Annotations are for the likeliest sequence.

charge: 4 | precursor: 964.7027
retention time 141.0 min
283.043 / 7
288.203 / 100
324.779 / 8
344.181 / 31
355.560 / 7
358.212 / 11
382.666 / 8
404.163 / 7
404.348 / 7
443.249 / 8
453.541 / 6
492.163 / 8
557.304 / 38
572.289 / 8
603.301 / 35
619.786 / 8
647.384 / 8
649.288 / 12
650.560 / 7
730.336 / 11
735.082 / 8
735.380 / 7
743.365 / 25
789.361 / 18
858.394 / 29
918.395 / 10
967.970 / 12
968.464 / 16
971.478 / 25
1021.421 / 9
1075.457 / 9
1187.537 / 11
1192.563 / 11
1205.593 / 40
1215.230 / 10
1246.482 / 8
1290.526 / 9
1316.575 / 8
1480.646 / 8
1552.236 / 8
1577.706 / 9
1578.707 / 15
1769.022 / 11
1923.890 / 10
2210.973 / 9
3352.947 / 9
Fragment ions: 288.203 y2 +LR; 557.304 y5 +PGD; 743.365 y7 +GE; 858.394 y8 +D; 971.478 y9 +I; 1205.593 y11 +PH; 603.301 y11++; 1577.706 y15; 789.361 y15++; 967.970 y18++ +PFI; 344.181 b3 +TLE; 443.249 b4 +V; 572.289 b5 +E; 358.212 internal-PFI; 968.464 y18++ isotope; 1578.707 y15 isotope
Candidates, best first:
- TLEVEIEQGVRDEMEYPFIGEGEPHIDGEPGDLR, probability 0.90
Calculated mass: 3854.7945 Da | Cleavages seen: 11 of 33 | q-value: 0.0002 | Neutral mass: 3854.782 Da | Order not fixed by the main ion series: T1-E3, I6-Y16, P17-I19, G20-E23, P24-H25, G28-E29, P30-D32, L33-R34

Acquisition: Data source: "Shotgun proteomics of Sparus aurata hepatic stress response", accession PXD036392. Sample organism: Sparus aurata. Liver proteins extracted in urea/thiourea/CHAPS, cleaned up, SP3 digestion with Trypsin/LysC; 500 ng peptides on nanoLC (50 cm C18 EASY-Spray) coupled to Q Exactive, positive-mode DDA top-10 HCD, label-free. Digestion protease: trypsin. Acquisition was done on Q Exactive.